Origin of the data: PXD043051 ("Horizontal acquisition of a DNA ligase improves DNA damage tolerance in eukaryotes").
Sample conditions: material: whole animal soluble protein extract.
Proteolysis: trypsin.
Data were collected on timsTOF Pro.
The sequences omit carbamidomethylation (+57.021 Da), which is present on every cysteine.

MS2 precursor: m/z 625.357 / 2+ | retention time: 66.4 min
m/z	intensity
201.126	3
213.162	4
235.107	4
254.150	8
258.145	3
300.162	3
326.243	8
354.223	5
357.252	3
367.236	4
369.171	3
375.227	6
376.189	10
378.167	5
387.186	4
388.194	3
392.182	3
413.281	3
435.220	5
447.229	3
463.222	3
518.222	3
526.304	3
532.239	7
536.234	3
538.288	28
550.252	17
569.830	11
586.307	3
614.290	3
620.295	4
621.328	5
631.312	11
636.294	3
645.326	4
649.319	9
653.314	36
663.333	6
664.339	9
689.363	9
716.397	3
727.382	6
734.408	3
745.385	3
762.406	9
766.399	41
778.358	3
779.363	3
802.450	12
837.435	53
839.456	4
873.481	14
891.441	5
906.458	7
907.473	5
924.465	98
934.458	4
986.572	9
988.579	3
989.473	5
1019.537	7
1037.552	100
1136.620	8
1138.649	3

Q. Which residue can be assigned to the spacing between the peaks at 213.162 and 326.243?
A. The spacing of 113.081 matches leucine or isoleucine (L/I), whose residue mass is 113.084.

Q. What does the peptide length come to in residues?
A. Length: 11 residues.

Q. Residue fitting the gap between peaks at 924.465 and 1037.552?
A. The gap amounts to 113.087; the matching residue is leucine or isoleucine (L/I) at residue mass 113.084.

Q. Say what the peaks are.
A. 375.23 (y3), 538.29 (y4), 653.31 (y5), 766.40 (y6), 837.44 (y7), 924.47 (y8), 1037.55 (y9), 1136.62 (y10), 213.16 (b2), 326.24 (b3), 258.15 (y2-H2O), 636.29 (y5-NH3), 906.46 (y8-H2O), 1019.54 (y9-H2O), 378.17 (DYV internal), 387.19 (SALD internal), 392.18 (LDY internal), 463.22 (ALDY internal)

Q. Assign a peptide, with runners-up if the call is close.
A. LVLSALDYVEK, 99%

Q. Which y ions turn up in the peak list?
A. y3, y4, y5, y6, y7, y8, y9 and y10.

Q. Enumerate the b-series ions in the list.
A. b2 and b3.

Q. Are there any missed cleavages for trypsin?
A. The peptide contains none.